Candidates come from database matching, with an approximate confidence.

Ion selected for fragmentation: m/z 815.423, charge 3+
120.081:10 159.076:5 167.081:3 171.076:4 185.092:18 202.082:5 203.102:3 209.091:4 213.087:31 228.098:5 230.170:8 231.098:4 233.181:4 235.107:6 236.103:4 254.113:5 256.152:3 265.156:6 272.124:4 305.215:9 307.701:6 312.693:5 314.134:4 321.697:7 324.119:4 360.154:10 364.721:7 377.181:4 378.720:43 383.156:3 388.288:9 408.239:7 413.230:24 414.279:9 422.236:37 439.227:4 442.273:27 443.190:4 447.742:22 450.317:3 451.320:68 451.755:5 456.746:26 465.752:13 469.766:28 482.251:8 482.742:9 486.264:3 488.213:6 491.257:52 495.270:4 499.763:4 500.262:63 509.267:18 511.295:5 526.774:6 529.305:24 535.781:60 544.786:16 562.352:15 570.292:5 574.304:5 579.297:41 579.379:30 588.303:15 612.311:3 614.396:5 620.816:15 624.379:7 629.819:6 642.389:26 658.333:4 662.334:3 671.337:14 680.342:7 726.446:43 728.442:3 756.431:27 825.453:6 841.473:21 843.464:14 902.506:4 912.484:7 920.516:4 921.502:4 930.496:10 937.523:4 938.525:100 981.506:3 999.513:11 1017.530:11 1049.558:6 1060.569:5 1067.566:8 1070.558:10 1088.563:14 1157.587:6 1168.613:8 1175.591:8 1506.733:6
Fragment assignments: 120.081 -> Imm-F, 159.076 -> internal-SA, 185.092 -> internal-PD-CO, 202.082 -> internal-NS, 203.102 -> internal-TT, 213.087 -> internal-PD, 231.098 -> internal-TE, 256.152 -> b2-H2O²⁺, 265.156 -> b2²⁺, 305.215 -> tag ion, 312.693 -> b3-H2O²⁺, 321.697 -> b3²⁺, 360.154 -> internal-PDF, 378.720 -> b4²⁺, 413.230 -> b5-H2O²⁺, 414.279 -> a1, 422.236 -> b5²⁺, 442.273 -> b1, 451.320 -> y1, 456.746 -> b6-H2O²⁺, 465.752 -> b6²⁺, 469.766 -> y5²⁺, 488.213 -> internal-PDFQ, 500.262 -> b7-H2O²⁺, 509.267 -> b7²⁺, 511.295 -> b2-H2O, 529.305 -> b2, 535.781 -> b8-H2O²⁺, 544.786 -> b8²⁺, 562.352 -> y2-NH3, 579.297 -> b9-H2O²⁺, 579.379 -> y2, 588.303 -> b9²⁺, 614.396 -> a3, 624.379 -> b3-H2O, 629.819 -> b10-H2O²⁺, 642.389 -> b3, 680.342 -> b11-H2O²⁺, 726.446 -> y3, 728.442 -> a4, 756.431 -> b4, 825.453 -> b5-H2O, 841.473 -> y4, 843.464 -> b5, 902.506 -> a6, 912.484 -> b6-H2O, 920.516 -> y5-H2O, 921.502 -> y5-NH3, 930.496 -> b6, 938.525 -> y5, 999.513 -> b7-H2O, 1017.530 -> b7, 1049.558 -> y6-H2O, 1060.569 -> a8, 1067.566 -> y6, 1070.558 -> b8-H2O, 1088.563 -> b8, 1157.587 -> b9-H2O, 1168.613 -> y7, 1175.591 -> b9, 1506.733 -> b12
Rank 1: (+304.21)-HSLNSSSASTTEPDFQK(+304.21)
Chance of being right: 99%
Modified residues: a TMTpro tag on the N-terminus and a TMTpro tag on K17 | Molecular formula: C92[13C]14H168N24[15N]4O37 | Explained intensity: 80% | Backbone bonds with an ion: 16 of 16 | Protein's organism: Homo sapiens

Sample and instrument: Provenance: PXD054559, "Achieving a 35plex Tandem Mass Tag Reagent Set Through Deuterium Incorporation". The sample material stems from Homo sapiens. Sample conditions: material: cells. The protease used was trypsin. Fragmentation: HCD.